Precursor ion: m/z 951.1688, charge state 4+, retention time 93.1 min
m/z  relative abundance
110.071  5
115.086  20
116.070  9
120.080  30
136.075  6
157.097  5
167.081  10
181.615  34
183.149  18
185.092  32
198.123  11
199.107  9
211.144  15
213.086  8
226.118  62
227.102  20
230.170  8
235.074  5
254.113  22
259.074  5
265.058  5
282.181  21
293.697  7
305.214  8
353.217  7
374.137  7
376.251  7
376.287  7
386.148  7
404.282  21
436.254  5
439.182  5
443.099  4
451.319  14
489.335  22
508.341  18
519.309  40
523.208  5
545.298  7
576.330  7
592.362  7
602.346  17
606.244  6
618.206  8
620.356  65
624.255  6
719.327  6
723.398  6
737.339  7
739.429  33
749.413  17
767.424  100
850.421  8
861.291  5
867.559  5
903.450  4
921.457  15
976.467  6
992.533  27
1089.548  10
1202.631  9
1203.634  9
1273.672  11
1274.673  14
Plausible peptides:
#1 [TMTpro]-VDTFPQPLAAPQC[Carbamidomethyl]HTLLAPEM[Oxidation]EDNEM[Oxidation]SC[Carbamidomethyl]S[Phospho]P 0.85
Modified residues: a TMTpro tag on the N-terminus, carbamidomethylation on C13, oxidation on M21, oxidation on M26, carbamidomethylation on C28 and phosphorylation on S29 | Elemental formula: C151[13C]7H247N38[15N]2O58PS4 | Calculated mass: 3800.6404 Da | Precursor mass error: +1.5 ppm | Matched intensity: 67% | Bond coverage: 7 of 29 | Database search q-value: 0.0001 | Protein: tRNA (cytidine(32)/guanosine(34)-2'-O)-methyltransferase (FTSJ1, Q9UET6) | Position in protein: 300-329 | Precursor neutral mass: 3800.646 Da
Annotation:
110.071  immonium H
116.070  y1
120.080  immonium F
183.149  internal-PL-CO
185.092  y2-H3PO4
198.123  internal-PQ-CO
199.107  internal-PE-CO
211.144  internal-PL
226.118  internal-PQ
227.102  internal-PE
235.074  internal-M[Oxidation]S
265.058  y2-H2O
282.181  internal-PLA
305.214  cleaved tag
353.217  internal-PLAA
374.137  internal-PEM[Oxidation]
376.287  a1
386.148  internal-PQC[Carbamidomethyl]
404.282  b1
436.254  internal-PQPL
443.099  y3
519.309  b2
523.208  internal-PQC[Carbamidomethyl]H
592.362  a3
602.346  b3-H2O
618.206  internal-PEM[Oxidation]ED
620.356  b3
624.255  internal-PQC[Carbamidomethyl]HT
737.339  internal-PQC[Carbamidomethyl]HTL
739.429  a4
749.413  b4-H2O
767.424  b4
992.533  b6

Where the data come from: Source organism: Homo sapiens. Sample conditions: strain: RPE1; material: cells; tmt mix: wild type and Cdh1 mutant, barasertib and untreated. Proteolysis: trypsin. Instrument used: Orbitrap Eclipse. Fragmentation used: HCD.